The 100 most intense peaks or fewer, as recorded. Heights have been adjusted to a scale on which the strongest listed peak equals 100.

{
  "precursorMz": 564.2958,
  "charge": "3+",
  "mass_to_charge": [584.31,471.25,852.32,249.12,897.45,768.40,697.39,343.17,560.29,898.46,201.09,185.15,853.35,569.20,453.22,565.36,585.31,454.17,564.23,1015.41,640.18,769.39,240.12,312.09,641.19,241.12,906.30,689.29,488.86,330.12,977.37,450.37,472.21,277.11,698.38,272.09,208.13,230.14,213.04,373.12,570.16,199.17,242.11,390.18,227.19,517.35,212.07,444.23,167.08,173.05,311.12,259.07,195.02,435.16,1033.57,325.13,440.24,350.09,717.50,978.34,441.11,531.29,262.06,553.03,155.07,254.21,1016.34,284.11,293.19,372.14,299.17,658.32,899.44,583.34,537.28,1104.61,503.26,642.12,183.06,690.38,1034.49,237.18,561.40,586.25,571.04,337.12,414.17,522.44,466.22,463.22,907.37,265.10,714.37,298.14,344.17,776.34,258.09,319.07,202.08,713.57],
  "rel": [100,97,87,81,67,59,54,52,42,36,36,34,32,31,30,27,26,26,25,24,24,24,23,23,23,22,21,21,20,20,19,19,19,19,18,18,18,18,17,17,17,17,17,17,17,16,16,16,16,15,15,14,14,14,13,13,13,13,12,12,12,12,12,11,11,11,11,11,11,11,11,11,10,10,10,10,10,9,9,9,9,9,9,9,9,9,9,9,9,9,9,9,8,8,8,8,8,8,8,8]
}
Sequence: QEAEEAK(+8)EALLQASR(+10) (near certain, 99%)
PTMs: a heavy SILAC label on K7 and a heavy SILAC label on R15
Chemical formula: C57[13C]12H117N15[15N]6O27
Calculated monoisotopic mass: 1689.8652 Da
Precursor error: +0.2 ppm
Share of listed intensity explained: 41%
Bond coverage: 11 of 14
Protein's organism: Homo sapiens
Stretches of unproven order: Q1-E2, A3-E5
Fragment annotation: y5 (584.31) | y4 (471.25) | y8 (897.45) | y7 (768.40) | y6 (697.39) | y3 (343.17) | y8 iso1 (898.46) | y1 (185.15) | b5-H2O (569.20) | b8-H2O 2+ or y4-H2O (453.22) | y5 iso1 (585.31) | y7 iso1 (769.39) | b3-NH3 (312.09) | y4 iso1 (472.21) | y6 iso1 (698.38) | y2 (272.09) | a2 (230.14) | y9 2+ (517.35) | y1-H2O (167.08) | b3-H2O (311.12) | y9 (1033.57) | y3-H2O (325.13) | y13 2+ (717.50) | y10 2+ (553.03) | b6 (658.32) | y10 (1104.61) | y9 iso1 (1034.49) | b2 (258.09)

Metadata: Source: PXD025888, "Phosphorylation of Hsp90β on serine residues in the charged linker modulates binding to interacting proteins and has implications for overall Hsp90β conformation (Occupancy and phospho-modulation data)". The sample was obtained from Homo sapiens. Recorded on Orbitrap Fusion. Fragments were measured at unit resolution, so match them within 0.5 m/z.